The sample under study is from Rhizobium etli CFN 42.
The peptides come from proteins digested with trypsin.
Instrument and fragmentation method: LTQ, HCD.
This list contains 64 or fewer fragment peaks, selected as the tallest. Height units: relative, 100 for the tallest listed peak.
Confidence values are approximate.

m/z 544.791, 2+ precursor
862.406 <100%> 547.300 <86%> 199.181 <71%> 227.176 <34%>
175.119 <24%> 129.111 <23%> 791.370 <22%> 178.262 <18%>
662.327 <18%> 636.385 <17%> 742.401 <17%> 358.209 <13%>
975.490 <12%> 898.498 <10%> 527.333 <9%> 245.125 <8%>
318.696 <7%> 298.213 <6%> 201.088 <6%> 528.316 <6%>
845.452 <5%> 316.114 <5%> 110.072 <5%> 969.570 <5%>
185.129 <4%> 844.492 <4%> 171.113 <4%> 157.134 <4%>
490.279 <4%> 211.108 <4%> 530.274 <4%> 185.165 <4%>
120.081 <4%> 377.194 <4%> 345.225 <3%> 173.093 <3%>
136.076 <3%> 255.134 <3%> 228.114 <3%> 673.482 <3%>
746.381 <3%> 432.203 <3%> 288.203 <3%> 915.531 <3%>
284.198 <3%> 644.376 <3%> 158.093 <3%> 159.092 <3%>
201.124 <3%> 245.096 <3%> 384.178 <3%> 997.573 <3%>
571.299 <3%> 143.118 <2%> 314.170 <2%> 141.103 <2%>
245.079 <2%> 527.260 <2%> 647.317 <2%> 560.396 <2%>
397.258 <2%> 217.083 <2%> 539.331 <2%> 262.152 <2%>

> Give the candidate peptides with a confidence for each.
1. LLAEDPFQR: 99%

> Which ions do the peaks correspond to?
| m/z | ion |
|---|---|
| 120.08 | Imm-F |
| 157.13 | internal LA-28 |
| 158.09 | y1-17 |
| 173.09 | internal AE-28 |
| 175.12 | y1 |
| 185.13 | internal LA |
| 199.18 | a2 |
| 201.09 | internal AE |
| 217.08 | internal ED-28 |
| 227.18 | b2 |
| 245.08 | internal ED |
| 298.21 | b3 |
| 314.17 | internal LAE |
| 316.11 | internal AED |
| 530.27 | y4-17 |
| 547.30 | y4 |
| 662.33 | y5 |
| 791.37 | y6 |
| 862.41 | y7 |
| 975.49 | y8 |

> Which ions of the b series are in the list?
b2 and b3.

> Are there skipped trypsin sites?
No site was missed.